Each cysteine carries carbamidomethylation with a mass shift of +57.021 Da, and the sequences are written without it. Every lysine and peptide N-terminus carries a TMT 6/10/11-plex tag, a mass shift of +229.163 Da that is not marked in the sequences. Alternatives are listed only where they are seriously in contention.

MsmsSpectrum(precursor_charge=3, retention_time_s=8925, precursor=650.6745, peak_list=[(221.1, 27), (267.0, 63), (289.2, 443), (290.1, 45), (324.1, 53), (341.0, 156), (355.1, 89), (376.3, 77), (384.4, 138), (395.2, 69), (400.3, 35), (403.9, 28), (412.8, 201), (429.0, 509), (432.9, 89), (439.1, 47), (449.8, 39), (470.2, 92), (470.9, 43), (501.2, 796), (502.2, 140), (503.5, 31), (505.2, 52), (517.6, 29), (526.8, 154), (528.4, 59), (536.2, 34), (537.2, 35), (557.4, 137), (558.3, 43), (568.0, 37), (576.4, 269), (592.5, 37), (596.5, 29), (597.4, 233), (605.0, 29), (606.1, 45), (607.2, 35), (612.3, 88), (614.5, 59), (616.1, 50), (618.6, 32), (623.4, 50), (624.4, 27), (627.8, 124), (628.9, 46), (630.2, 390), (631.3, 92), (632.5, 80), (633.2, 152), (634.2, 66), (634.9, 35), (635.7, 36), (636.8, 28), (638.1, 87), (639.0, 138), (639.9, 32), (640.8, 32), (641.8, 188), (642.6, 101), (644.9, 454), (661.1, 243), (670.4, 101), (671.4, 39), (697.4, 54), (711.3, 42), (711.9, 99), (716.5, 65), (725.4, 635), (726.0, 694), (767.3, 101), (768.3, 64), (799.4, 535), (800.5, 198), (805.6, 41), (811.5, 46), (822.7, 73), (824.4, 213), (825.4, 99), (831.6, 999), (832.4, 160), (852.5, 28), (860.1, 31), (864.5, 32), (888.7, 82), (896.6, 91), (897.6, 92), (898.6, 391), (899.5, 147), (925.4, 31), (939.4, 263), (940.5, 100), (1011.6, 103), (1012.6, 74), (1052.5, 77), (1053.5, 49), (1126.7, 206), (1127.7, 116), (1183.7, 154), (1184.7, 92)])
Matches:
* VVELEVLDGHEPDGGR 99%
Modified residues: only the fixed ones; Formula: C81[13C]4H137N22[15N]O29; Share of listed intensity explained: 64%; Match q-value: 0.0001; Precursor neutral mass: 1949.002 Da; Peptide ends: one end was not made by the enzyme
Fragment assignments:
289.2  y3
384.4  y7^2
412.8  y8^2
470.2  y9^2
501.2  y5
502.2  y5 iso1
526.8  y10^2
557.4  b3
558.3  b3 iso1
576.4  y11^2
612.3  y6-H2O
630.2  y6
631.3  y6 iso1
640.8  y12^2
644.9  p-H2O^3
661.1  b10^2
670.4  b4
671.4  b4 iso1
697.4  y13^2
725.4  b11^2
767.3  y7
768.3  y7 iso1
799.4  b5
800.5  b5 iso1
811.5  y15^2
824.4  y8
825.4  y8 iso1
831.6  b13^2
860.1  b14^2
888.7  b15^2
898.6  b6
899.5  b6 iso1
939.4  y9
940.5  y9 iso1
1011.6  b7
1012.6  b7 iso1
1052.5  y10
1053.5  y10 iso1
1126.7  b8
1127.7  b8 iso1
1183.7  b9
1184.7  b9 iso1

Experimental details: organism=Rattus norvegicus. Enzyme used for proteolysis: trypsin. Run on Orbitrap Fusion Lumos, fragmented with CID. Expect fragment mass errors of up to 0.5 m/z.